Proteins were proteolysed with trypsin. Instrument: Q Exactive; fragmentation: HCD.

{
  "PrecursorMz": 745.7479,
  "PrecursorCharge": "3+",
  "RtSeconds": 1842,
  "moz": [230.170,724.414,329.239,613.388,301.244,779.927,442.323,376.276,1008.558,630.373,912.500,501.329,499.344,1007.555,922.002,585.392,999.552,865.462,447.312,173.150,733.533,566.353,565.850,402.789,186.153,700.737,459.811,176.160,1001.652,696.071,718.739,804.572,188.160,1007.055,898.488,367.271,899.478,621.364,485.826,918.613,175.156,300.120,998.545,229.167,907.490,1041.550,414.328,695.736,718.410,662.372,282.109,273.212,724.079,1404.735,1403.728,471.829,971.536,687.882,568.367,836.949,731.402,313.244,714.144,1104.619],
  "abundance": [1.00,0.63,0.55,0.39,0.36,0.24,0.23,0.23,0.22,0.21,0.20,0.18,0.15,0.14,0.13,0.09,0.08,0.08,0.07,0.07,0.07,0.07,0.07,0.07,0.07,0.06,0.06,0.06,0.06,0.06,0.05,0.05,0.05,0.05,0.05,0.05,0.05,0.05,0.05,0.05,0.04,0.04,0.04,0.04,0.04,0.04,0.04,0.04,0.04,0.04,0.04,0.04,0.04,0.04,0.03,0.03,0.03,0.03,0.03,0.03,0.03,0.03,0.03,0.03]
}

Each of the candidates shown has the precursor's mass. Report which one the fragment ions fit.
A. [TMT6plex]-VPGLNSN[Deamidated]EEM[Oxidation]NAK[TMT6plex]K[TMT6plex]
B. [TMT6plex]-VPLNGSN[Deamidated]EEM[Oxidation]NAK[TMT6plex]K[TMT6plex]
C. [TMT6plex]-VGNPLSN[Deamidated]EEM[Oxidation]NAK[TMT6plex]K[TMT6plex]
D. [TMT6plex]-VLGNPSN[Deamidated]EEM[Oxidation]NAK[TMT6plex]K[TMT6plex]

D, which is [TMT6plex]-VLGNPSN[Deamidated]EEM[Oxidation]NAK[TMT6plex]K[TMT6plex]. b and y ions matched in the spectrum: 11 for A, 11 for B, 11 for C and 14 for D.

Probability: 98%
Peak annotations: {"376.276": "y1", "733.533": "y2", "367.271": "y2^2", "804.572": "y3", "402.789": "y3^2", "918.613": "y4", "459.811": "y4^2", "662.372": "y7^2", "329.239": "b1", "442.323": "b2", "499.344": "b3", "613.388": "b4", "912.500": "b7", "1041.550": "b8", "1001.652": "y5-CH4SO", "630.373": "y7-CH4SO^2", "301.244": "a1", "414.328": "a2", "585.392": "a4", "724.414": "prec-CH4SO^3", "282.109": "int. PSN[Deamidated]-H2O", "300.120": "int. PSN[Deamidated]", "230.170": "intact tag"}